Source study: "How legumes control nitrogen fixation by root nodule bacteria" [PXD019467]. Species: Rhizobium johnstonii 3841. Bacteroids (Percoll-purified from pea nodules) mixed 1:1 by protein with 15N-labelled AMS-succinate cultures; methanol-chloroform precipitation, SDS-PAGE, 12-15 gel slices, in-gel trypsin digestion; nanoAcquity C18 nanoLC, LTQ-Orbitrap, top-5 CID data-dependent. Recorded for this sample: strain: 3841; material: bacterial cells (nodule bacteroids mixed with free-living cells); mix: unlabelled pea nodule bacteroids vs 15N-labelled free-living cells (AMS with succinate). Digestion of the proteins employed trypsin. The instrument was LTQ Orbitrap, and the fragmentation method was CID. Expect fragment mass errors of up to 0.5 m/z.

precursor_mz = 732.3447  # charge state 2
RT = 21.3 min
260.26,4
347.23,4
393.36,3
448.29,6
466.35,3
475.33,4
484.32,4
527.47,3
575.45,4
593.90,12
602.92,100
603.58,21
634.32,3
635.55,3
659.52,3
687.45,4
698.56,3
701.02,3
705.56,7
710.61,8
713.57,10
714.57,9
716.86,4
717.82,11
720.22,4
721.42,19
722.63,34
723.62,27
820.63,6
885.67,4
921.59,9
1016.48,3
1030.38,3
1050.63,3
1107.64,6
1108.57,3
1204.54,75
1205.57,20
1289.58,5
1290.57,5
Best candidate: MKPGETVSGETGDR, 0.99
Calculated mass: 1462.6722 Da
Precursor error: +1.8 ppm
Matched intensity: 60%
Protein match: Myoinositol catabolism protein (iolB, Q1MJ73)
Location: 35-48
Species: Rhizobium johnstonii
Order not shown by the fragments: M1-K2, G9-E10, G12-D13
Fragment ions: b(2)+ at 260.26, y(3)+ at 347.23, y(4)+ at 448.29, y(12)-H2O++ at 593.90, y(12)++ at 602.92, y(6)+ at 634.32, y(7)+ at 721.42, y(8)+ at 820.63, y(9)+ at 921.59, b(10)+ at 1016.48, y(10)+ at 1050.63, y(11)+ at 1107.64, y(11)+ iso1 at 1108.57, y(12)+ at 1204.54, y(12)+ iso1 at 1205.57, b(13)+ at 1289.58